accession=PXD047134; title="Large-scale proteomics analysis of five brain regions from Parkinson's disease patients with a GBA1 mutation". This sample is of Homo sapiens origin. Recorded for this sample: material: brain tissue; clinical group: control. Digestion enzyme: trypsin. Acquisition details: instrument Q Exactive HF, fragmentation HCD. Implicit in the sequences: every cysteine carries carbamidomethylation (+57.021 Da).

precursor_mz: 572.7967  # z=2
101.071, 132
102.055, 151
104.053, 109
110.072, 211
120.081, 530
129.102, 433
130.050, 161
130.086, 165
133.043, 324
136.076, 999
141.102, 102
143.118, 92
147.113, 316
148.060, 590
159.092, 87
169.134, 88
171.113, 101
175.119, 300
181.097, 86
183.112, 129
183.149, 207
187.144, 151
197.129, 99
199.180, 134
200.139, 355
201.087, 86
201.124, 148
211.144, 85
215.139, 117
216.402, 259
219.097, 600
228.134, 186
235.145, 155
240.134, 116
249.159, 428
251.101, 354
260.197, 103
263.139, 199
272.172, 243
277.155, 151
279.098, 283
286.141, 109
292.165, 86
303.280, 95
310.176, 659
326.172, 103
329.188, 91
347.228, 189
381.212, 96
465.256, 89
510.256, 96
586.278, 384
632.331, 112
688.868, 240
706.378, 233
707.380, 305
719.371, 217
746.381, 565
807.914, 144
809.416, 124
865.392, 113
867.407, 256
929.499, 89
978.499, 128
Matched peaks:
mz,ion
101.071,imm(Q)
102.055,a1
130.050,y1-H2O
148.060,y1
201.087,y2-H2O
219.097,y2
286.141,b3
632.331,y7
809.416,b9-H2O
Rank 1: EGVVQGVASVAE
Probability: 65%
Close rivals: none close